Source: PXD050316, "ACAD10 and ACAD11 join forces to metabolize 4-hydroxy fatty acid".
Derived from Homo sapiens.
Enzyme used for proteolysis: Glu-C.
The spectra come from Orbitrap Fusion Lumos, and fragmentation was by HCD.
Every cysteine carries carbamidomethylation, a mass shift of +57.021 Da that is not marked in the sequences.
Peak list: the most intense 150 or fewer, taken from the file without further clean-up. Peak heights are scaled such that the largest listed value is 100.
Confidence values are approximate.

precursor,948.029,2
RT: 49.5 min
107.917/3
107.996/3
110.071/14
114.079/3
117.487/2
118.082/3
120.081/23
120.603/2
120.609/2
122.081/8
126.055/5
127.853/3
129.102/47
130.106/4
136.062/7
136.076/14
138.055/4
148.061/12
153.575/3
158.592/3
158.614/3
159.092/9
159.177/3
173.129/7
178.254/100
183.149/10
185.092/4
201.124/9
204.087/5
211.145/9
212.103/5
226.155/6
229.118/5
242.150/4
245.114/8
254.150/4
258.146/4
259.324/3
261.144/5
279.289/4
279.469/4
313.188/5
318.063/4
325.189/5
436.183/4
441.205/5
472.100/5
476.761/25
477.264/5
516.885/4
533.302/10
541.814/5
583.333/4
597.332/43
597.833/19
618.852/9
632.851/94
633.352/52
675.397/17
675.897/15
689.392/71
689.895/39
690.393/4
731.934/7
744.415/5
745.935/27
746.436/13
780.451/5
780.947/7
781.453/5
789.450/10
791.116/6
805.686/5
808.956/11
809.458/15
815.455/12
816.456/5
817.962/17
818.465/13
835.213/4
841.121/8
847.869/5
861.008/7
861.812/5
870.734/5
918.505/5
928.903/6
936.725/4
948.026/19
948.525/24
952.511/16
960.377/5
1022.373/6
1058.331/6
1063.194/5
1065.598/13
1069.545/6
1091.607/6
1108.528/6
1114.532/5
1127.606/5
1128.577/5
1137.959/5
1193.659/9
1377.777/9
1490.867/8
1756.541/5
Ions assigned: 148.061 y1 +E, 261.144 y2 +I, 744.415 b7, 815.455 b8 +A, 952.511 b9 +H, 476.761 b9^2, 1065.598 b10 +I, 533.302 b10^2, 1193.659 b11 +Q, 597.332 b11^2, 632.851 b12^2 +A, 1377.777 b13 +L, 689.392 b13^2, 1490.867 b14 +I, 745.935 b14^2, 789.450 b15^2 +S, 817.962 b16^2 +G, 780.451 b15-H2O^2, 808.956 b16-H2O^2, 948.026 precursor^2, 173.129 int(IS-CO), 201.124 int(IS), 242.150 int(QL), 258.146 int(ISG), 313.188 int(AQL), 110.071 H immonium, 120.081 F immonium, 477.264 b9^2+i, 597.833 b11^2+i, 633.352 b12^2+i, 689.895 b13^2+i, 690.393 b13^2+2i, 746.436 b14^2+i, 780.947 b15-H2O^2+i, 781.453 b15-H2O^2+2i, 809.458 b16-H2O^2+i, 816.456 b8+i, 818.465 b16^2+i, 948.525 precursor^2+i
Proposed peptide: ARFGAQLAHIQALISGIE [firm]
Modified residues: none | Formula: C85H139N25O24 | Calculated monoisotopic mass: 1894.0425 Da | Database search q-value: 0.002 | Protein match: Keratin, type I cytoskeletal 19 (KRT19, P08727) | Position in protein: 329-346 | Protein's organism: Homo sapiens | Stretches of unproven order: A1-L7